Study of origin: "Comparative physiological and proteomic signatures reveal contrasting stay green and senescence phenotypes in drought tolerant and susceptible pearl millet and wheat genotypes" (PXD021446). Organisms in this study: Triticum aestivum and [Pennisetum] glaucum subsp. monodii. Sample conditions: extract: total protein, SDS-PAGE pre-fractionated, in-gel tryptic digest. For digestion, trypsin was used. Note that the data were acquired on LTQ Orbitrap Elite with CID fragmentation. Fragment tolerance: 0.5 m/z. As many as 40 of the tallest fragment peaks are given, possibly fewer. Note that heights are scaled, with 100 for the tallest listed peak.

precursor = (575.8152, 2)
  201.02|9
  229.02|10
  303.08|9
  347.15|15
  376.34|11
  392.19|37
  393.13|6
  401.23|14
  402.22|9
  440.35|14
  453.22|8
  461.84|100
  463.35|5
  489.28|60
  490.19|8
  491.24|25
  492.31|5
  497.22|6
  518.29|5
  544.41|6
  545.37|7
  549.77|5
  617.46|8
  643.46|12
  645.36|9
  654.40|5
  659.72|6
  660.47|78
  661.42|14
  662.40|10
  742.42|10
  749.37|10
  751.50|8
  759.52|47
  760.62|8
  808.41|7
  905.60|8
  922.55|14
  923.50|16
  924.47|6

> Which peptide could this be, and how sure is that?
#1 DLYVK[Carbamyl]SVQR (0.90)

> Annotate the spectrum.
201.02 is a2+, 229.02 is b2+, 303.08 is y2+, 392.19 is b3+, 393.13 is b3+ M+1, 402.22 is y3+, 461.84 is y7++, 463.35 is a4+, 489.28 is y4+, 490.19 is y4+ M+1, 491.24 is b4+, 492.31 is b4+ M+1, 518.29 is y8++, 645.36 is b5-NH3+, 660.47 is y5+, 661.42 is y5+ M+1, 662.40 is b5+, 742.42 is y6-NH3+, 749.37 is b6+, 759.52 is y6+, 760.62 is y6+ M+1, 922.55 is y7+